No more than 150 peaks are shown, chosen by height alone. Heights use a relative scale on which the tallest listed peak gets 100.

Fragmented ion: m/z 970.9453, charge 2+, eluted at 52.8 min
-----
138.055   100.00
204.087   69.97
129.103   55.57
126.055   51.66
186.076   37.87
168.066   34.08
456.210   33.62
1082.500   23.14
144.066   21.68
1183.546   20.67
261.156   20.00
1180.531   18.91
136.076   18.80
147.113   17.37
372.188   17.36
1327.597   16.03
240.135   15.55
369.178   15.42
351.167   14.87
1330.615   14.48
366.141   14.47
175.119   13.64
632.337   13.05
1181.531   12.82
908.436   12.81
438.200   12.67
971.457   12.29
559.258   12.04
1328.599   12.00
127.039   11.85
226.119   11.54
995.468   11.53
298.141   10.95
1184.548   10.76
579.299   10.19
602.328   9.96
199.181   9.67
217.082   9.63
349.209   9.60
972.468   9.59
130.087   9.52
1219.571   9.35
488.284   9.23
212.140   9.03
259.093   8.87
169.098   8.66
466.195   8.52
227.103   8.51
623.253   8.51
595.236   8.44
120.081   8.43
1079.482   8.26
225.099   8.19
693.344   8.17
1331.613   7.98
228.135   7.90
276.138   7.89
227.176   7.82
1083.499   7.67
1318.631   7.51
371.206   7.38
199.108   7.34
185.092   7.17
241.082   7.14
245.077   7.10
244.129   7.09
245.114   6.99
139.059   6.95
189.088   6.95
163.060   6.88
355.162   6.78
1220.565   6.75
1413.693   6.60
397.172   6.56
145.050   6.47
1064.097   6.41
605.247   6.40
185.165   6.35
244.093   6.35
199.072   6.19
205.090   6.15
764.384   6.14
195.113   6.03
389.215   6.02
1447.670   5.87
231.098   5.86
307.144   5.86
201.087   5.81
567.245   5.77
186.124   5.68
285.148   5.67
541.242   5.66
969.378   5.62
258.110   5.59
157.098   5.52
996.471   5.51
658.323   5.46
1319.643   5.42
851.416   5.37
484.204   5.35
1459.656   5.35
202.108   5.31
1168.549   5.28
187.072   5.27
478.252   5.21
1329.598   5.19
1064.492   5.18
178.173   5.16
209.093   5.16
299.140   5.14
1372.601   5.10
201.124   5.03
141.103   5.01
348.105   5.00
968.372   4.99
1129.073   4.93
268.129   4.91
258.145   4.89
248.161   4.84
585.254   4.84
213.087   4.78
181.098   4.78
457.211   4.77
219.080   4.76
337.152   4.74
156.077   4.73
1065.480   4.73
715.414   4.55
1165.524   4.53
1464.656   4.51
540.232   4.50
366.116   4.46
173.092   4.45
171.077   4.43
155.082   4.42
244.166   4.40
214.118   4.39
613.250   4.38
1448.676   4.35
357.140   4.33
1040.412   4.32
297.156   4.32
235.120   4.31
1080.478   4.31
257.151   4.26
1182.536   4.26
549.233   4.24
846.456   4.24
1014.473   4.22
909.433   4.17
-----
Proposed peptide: M(ox)SMKEVDEQ(deam)MLNVQNK
Confidence: tentative
Alternatives: MSM(ox)KEVDEQ(deam)MLNVQNK (doubtful)
Observed mass: 1939.876 Da
What each peak is, assuming the first:
147.11	y1+
261.16	y2+
389.22	y3+
488.28	y4+
602.33	y5+
715.41	y6+
846.46	y7+
1219.57	y10+
1318.63	y11+
1447.67	y12+
366.12	b3+
623.25	b5+
129.10	y1-H2O+
130.09	y1-NH3+
244.13	y2-NH3+
371.21	y3-H2O+
372.19	y3-NH3+
171.08	b2-CH4SO+
348.11	b3-H2O+
559.26	b5-CH4SO+
605.25	b5-H2O+
658.32	b6-CH4SO+
1220.57	y10+ isotope
1319.64	y11+ isotope
1448.68	y12+ isotope

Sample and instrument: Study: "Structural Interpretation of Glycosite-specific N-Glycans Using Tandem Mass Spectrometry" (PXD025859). Protease for the digest: trypsin. The measurements used Orbitrap Fusion Lumos as the mass spectrometer and HCD for fragmentation.